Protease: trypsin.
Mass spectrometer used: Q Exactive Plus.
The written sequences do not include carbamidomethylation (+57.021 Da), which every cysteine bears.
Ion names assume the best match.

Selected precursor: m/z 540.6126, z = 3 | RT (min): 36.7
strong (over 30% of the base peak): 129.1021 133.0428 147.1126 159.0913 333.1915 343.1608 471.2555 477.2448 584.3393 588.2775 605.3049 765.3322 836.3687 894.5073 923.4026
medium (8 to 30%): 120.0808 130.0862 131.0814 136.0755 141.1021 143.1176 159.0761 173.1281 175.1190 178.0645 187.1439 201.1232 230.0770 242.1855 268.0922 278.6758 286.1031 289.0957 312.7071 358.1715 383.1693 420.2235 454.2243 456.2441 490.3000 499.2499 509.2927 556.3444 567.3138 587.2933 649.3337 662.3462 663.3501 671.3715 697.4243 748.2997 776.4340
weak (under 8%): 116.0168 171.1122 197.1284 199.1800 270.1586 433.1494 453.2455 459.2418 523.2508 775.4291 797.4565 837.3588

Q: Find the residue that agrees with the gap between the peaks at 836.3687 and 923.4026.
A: The spacing comes out at 87.0339. That corresponds to serine (S), residue mass 87.0320.

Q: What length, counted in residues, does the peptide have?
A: Residues: 14.

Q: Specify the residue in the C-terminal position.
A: K, lysine.

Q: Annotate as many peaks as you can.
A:
- y1, 147.1126
- y2, 333.1915
- y3, 420.2235
- y4, 477.2448
- y5, 605.3049
- y6, 765.3322
- y6++, 383.1693
- y7, 836.3687
- y8, 923.4026
- b2, 242.1855
- b4, 471.2555
- b5, 584.3393
- b6, 697.4243
- y1-H2O, 129.1021
- y1-NH3, 130.0862
- y5-H2O, 587.2933
- y5-NH3, 588.2775
- y6-NH3, 748.2997
- b4-H2O, 453.2455
- b4-NH3, 454.2243
- b5-NH3, 567.3138
- a5, 556.3444
- int SA-CO, 131.0814
- int SA, 159.0761
- int LS-CO, 173.1281
- int LS, 201.1232
- int ND, 230.0770
- int CQ, 289.0957
- int NDL, 343.1608
- int KND, 358.1715
- int CQGS, 433.1494
- int NDLL, 456.2441
- imm. C(cam), 133.0428
- imm. W, 159.0913

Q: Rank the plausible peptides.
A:
1. IKNDLLSACQGSWK: 99%

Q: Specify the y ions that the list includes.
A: y1, y2, y3, y4, y5, y6, y7 and y8.

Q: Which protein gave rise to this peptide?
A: Uncharacterized protein (PTTT1_LOCUS11382, A0A8J9S2M5), residues 74 to 87.

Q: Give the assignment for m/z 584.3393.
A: m/z 584.3393: b5, the first 5 residues (IKNDL), charge 1+.